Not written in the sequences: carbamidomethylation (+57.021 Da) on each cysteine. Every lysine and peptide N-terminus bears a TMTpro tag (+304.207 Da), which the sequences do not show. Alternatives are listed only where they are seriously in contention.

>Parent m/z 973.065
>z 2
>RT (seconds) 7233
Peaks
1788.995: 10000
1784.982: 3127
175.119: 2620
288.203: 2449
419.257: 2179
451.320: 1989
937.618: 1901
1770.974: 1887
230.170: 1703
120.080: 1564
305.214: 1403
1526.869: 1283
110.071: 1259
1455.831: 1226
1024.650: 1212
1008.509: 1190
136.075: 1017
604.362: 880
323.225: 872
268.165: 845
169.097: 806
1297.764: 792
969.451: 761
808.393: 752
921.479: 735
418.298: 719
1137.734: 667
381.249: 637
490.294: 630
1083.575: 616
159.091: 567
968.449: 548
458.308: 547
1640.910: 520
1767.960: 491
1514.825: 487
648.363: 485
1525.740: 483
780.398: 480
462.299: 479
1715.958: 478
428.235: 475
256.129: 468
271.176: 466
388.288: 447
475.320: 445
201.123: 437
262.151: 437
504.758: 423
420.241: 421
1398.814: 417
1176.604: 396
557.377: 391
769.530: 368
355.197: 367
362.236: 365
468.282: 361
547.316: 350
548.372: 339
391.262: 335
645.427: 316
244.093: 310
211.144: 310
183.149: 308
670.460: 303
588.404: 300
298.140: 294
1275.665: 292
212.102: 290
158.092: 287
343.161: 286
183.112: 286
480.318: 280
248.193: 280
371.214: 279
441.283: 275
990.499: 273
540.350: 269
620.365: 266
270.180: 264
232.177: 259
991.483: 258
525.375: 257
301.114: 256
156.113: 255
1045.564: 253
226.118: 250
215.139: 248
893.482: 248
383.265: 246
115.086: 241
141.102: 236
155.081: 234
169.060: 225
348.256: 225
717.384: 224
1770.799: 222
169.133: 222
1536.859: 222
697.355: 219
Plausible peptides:
- NAGTCLSPAVIVGLLR - 0.99
Mods: only the fixed ones
Elemental formula: C79[13C]7H150N22[15N]2O24S
Bond coverage: 13 of 15
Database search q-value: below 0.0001
From protein: D-3-phosphoglycerate dehydrogenase (Phgdh, Q61753)
Protein positions: 365-380
Protein's organism: Mus musculus
Observed mass: 1944.115 Da
Order taken from the database: P8-A9, G13-L14
Peak identities:
- 158.092: y1-NH3
- 175.119: y1
- 256.129: internal SPA
- 268.165: internal PAV
- 270.180: internal IVG
- 271.176: y2-NH3
- 288.203: y2
- 305.214: whole tag
- 355.197: internal SPAV
- 381.249: internal PAVI
- 383.265: internal AVIV
- 391.262: a1
- 419.257: b1
- 441.283: y4-NH3
- 458.308: y4
- 462.299: a2
- 480.318: internal PAVIV
- 490.294: b2
- 540.350: y5-NH3
- 547.316: b3
- 557.377: y5
- 620.365: a4
- 648.363: b4
- 670.460: y6
- 769.530: y7
- 780.398: a5
- 808.393: b5
- 893.482: a6
- 921.479: b6
- 937.618: y9
- 990.499: b7-H2O
- 991.483: b7-NH3
- 1008.509: b7
- 1024.650: y10
- 1137.734: y11
- 1176.604: b9
- 1275.665: b10
- 1297.764: y12
- 1398.814: y13
- 1455.831: y14
- 1526.869: y15
- 1640.910: b14-NH3

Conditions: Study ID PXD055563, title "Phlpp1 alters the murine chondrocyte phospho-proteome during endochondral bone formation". Species: Mus musculus. Sample details: material: chondrocytes; extract: total protein (unenriched); fraction: 06. Enzymatic digestion was performed using trypsin. Measurements were performed with Orbitrap Fusion Lumos as the instrument.